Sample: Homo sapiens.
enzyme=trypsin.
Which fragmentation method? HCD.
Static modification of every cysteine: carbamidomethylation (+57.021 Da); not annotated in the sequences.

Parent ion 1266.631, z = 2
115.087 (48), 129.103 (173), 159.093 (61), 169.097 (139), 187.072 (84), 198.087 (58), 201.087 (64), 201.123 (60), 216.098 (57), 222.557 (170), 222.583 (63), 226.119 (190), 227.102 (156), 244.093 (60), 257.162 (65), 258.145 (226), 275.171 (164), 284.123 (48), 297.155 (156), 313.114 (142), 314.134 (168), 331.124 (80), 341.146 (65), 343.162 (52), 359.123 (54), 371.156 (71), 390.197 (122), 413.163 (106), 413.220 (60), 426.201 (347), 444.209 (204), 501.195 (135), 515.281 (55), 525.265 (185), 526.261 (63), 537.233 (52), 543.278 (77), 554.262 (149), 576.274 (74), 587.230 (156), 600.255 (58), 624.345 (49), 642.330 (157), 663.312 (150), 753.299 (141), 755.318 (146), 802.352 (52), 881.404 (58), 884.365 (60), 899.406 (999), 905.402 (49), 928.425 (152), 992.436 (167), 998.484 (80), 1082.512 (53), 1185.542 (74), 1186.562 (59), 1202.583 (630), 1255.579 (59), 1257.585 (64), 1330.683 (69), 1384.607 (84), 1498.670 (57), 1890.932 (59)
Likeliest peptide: LDNTVVGQTSWKPISNQSWDQK as its M+1 isotope 0.90
Calculated mass: 2530.2452 Da
Backbone bonds with an ion: 11 of 21
Species: Homo sapiens
Precursor neutral mass: 2531.247 Da (M+1 peak)
Order not fixed by the main ion series: L1-N3, V6-W11, P13-I14, N16-Q17, Q21-K22
Ion assignments: y1-H2O at 129.103, W immonium at 159.093, a2 at 201.123, y2-H2O at 257.162, y2-NH3 at 258.145, y2 at 275.171, int DNT-H2O at 313.114, int DNT at 331.124, b3 at 343.162, y3 at 390.197, b4-H2O at 426.201, b4 at 444.209, a5 at 515.281, b5-H2O at 525.265, b5 at 543.278, y4 at 576.274, b6-H2O at 624.345, y5 at 663.312, y7 at 905.402, y8 at 992.436, b10-NH3 at 998.484, y10-NH3 at 1185.542, y10 at 1202.583, y11 at 1330.683